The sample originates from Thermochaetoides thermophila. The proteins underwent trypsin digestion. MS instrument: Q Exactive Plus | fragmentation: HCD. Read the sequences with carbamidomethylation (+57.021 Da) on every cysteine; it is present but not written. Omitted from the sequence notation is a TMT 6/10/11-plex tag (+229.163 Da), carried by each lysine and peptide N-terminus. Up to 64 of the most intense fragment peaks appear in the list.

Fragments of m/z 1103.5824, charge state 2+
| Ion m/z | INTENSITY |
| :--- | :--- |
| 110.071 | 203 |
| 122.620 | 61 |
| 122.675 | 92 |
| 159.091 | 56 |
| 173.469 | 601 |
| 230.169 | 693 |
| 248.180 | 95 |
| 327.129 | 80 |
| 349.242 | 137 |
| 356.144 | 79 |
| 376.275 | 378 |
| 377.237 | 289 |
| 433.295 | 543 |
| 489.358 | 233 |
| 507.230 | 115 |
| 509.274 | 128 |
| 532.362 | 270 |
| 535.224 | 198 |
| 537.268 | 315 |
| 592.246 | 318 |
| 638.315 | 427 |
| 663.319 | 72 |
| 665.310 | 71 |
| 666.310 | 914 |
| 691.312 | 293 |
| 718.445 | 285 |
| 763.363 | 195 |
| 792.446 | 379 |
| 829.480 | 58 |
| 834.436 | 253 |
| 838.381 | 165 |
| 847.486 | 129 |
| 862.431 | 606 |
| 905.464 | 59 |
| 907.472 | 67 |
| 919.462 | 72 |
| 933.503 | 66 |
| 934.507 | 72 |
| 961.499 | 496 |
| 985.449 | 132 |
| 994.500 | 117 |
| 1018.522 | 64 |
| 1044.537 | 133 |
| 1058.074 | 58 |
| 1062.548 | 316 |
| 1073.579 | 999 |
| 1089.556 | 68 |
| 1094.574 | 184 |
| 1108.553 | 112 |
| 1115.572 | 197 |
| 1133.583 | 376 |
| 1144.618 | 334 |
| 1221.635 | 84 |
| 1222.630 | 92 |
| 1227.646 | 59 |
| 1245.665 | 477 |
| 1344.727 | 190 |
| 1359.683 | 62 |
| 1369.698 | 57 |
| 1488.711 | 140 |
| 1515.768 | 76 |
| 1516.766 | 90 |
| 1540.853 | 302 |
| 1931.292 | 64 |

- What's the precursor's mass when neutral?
  2205.150 Da = 2 × (m/z − 1.00728).

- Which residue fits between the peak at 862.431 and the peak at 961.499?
  The gap comes to 99.068. The residue that fits is valine (V), residue mass 99.068.

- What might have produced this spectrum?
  {"FCEPVVTAPEEWVGK": "very strong"}

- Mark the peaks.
  immonium W at 159.091, cleaved tag at 230.169, a1 at 349.242, internal PEE at 356.144, y1 at 376.275, b1 at 377.237, y2 at 433.295, a2 at 509.274, y3 at 532.362, b2 at 537.268, a3 at 638.315, b3 at 666.310, y4 at 718.445, b4 at 763.363, y5-H2O at 829.480, a5 at 834.436, y5 at 847.486, b5 at 862.431, a6 at 933.503, a6+i at 934.507, b6 at 961.499, b7-H2O at 1044.537, b7 at 1062.548, y7 at 1073.579, parent-H2O²⁺ at 1094.574, b8-H2O at 1115.572, b8 at 1133.583, y8 at 1144.618, y9-H2O at 1227.646, y9 at 1245.665, y10 at 1344.727, b10 at 1359.683, b11 at 1488.711, y12 at 1540.853

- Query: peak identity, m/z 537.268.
  That peak, m/z 537.268, is b2: the first 2 residues (FC), charge 1+.

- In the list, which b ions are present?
  b1, b2, b3, b4, b5, b6, b7, b8, b10 and b11.

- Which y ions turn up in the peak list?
  y1, y2, y3, y4, y5, y7, y8, y9, y10 and y12.

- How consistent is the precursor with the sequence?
  The calculated m/z is 1103.5846, so the error is -2.0 ppm.